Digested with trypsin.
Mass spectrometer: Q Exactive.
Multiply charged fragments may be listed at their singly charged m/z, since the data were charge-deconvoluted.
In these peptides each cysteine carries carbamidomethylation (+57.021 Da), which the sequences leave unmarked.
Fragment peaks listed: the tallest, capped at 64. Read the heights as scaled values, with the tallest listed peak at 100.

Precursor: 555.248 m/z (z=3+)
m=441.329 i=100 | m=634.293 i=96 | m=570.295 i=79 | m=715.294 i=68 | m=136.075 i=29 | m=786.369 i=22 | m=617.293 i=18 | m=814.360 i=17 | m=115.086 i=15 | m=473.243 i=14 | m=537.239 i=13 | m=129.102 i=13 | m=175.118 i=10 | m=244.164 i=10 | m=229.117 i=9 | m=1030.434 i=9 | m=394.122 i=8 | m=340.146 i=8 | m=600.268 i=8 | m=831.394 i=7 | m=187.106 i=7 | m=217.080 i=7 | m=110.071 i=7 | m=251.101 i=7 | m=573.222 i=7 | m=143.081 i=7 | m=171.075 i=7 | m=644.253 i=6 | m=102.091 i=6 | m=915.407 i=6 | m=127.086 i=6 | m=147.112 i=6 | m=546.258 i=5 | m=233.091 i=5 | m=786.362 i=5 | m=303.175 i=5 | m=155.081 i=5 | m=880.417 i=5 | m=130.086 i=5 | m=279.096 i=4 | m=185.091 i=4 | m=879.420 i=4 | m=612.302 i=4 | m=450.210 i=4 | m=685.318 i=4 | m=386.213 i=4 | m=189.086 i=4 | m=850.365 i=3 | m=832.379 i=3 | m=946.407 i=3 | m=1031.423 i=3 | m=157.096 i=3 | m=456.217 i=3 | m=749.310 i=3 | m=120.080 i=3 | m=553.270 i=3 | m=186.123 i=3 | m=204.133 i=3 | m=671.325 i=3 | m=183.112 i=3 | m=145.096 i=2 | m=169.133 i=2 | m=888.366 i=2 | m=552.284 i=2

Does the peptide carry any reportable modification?
Yes. On the peptide: oxidation on M14.

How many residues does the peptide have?
It has 15 residues.

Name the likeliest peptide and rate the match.
1. AAGREDDVTDPSQM[Oxidation]R: 99%

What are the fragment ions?
115.086: a2
143.081: b2
175.118: y1
386.213: y3-CH4SO
450.210: y3
473.243: y4-CH4SO
537.239: y4
570.295: y5-CH4SO
600.268: b6
634.293: y5
685.318: y6-CH4SO
715.294: b7
749.310: y6
786.369: a8
814.360: b8
850.365: y7
915.407: b9
1030.434: b10

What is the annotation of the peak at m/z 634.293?
At m/z 634.293: y5, corresponding to the last 5 residues (PSQMR), charge 1+.

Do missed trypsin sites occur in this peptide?
It contains 1, located after R4.

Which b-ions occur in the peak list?
b2, b6, b7, b8, b9 and b10.